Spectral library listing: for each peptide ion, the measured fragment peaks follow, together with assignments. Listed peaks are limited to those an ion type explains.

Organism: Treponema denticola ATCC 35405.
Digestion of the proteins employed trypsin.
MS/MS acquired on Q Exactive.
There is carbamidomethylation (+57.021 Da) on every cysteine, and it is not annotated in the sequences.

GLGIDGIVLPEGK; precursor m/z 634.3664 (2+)
[430.2292, 999] y4; [143.1178, 826] a2; [204.1341, 375] y2
[171.1128, 335] b2; [228.1341, 312] b3; [286.1394, 298] internal GID
[129.1022, 258] y1-H2O; [543.3134, 193] y5; [227.1025, 126] internal PE
[385.2084, 125] internal DGIV; [343.1613, 116] internal GIDG; [642.3814, 110] y6
[412.2190, 100] y4-H2O; [315.1660, 99] y3-H2O; [927.5129, 82] y9
[270.1808, 82] internal GIV; [333.1763, 80] y3; [147.1127, 72] y1
[284.1237, 71] internal PEG; [812.4865, 66] y8; [199.1078, 65] internal PE-CO
[183.1491, 62] internal LP-CO; [130.0862, 57] y1-NH3; [211.1442, 48] internal LP
[186.1219, 43] y2-H2O; [428.2490, 39] a5; [213.1590, 38] internal IV
[456.2477, 36] b5; [438.2342, 36] b5-H2O; [525.3043, 36] y5-H2O
[201.1235, 34] internal ID-CO; [185.1647, 32] internal IV-CO; [229.1169, 31] internal ID
[608.3392, 30] b7-H2O; [399.2259, 28] internal LGID; [187.1076, 27] y2-NH3
[340.1878, 27] internal LPE
Match probability: 0.99